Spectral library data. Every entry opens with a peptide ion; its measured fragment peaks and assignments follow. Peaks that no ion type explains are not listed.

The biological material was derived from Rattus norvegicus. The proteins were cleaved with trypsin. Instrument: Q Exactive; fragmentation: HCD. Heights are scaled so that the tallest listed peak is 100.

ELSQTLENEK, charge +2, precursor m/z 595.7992
147.112	18	y1
215.138	100	a2
225.123	21	b2-H2O
243.134	18	b2
258.145	4	y2-H2O
276.154	10	y2
299.134	5	internal-SQT-H2O
312.155	13	b3-H2O
317.144	10	internal-SQT
373.172	6	y3-NH3
390.197	32	y3
430.228	5	internal-LSQT
501.228	20	y4-H2O
519.239	39	y4
541.259	6	b5-H2O
632.323	38	y5
715.356	4	y6-H2O
733.370	76	y6
844.406	30	y7-NH3
861.422	6	y7
930.442	6	y8-H2O
931.436	6	y8-NH3
948.459	76	y8
ID confidence: 99%

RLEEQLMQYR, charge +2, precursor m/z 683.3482
157.108	8	y1-H2O
158.092	14	y1-NH3
175.119	36	y1
242.150	3	internal-QL
253.165	3	b2-NH3
260.106	3	internal-MQ
321.155	16	y2-NH3
338.183	3	y2
399.234	8	b3
511.253	4	b4-NH3
528.276	15	b4
597.285	4	y4
628.336	3	a5
639.309	9	b5-NH3
656.334	12	b5
674.341	10	parent-H2O²⁺
674.837	100	parent-NH3²⁺
710.356	4	y5
741.422	10	a6
752.390	5	b6-NH3
769.422	23	b6
838.419	14	y6
872.464	9	a7
900.452	21	b7
967.468	15	y7
1000.521	4	a8
1011.490	4	b8-NH3
1028.517	18	b8
1096.506	14	y8
1163.582	13	a9
1174.560	4	b9-NH3
1191.587	14	b9
1192.573	13	y9-NH3
1209.589	23	y9
ID confidence: 99%

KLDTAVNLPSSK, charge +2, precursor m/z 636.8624
147.112	29	y1
216.134	5	y2-H2O
224.175	6	b2-H2O
234.144	29	y2
321.178	8	y3
357.213	8	b3
400.217	8	y4-H2O
418.229	100	y4
531.312	9	y5
628.356	10	b6
645.350	23	y6
742.400	8	b7
744.431	19	y7
815.454	26	y8
855.483	9	b8
916.511	22	y9
1031.531	51	y10
1144.607	9	y11
1145.610	12	y11+i
ID confidence: 99%